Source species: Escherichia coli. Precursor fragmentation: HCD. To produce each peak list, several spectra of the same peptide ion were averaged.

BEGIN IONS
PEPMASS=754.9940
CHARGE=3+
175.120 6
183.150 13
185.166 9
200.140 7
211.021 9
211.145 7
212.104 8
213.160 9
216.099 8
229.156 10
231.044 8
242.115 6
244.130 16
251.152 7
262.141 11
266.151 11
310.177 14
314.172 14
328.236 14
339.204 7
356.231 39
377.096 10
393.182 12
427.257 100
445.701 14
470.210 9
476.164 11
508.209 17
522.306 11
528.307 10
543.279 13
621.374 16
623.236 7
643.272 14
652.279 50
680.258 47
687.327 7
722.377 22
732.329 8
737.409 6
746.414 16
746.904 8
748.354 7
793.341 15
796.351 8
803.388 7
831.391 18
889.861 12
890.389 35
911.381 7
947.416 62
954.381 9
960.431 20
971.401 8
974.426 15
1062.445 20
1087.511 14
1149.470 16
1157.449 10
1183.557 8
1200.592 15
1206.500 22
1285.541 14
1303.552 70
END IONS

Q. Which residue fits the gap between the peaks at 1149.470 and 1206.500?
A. Peak-to-peak difference 57.030; matches glycine (G), residue mass 57.021.

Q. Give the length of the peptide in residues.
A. Residue count: 20.

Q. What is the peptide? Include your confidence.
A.
#1 KAGVPC[Glutathione]VPGSDGPLGDDMDK (prob. 0.99)

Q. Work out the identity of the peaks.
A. 183.150 is internal PL-CO, 200.140 is b2, 211.145 is internal PL, 242.115 is internal PGS, 244.130 is y2-H2O, 262.141 is y2, 328.236 is a4, 339.204 is b4-NH3, 356.231 is b4, 393.182 is y3, 445.701 is y8++, 508.209 is y4, 623.236 is y5, 643.272 is y13-H2O++, 652.279 is y13++, 680.258 is y6, 793.341 is y7, 890.389 is y8, 947.416 is y9, 954.381 is y16++, 960.431 is b7, 1062.445 is y10, 1149.470 is y11, 1206.500 is y12, 1285.541 is y13-H2O, 1303.552 is y13

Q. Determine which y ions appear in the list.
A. y2, y3, y4, y5, y6, y7, y8, y9, y10, y11, y12, y13 and y16.

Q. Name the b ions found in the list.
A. b2, b4 and b7.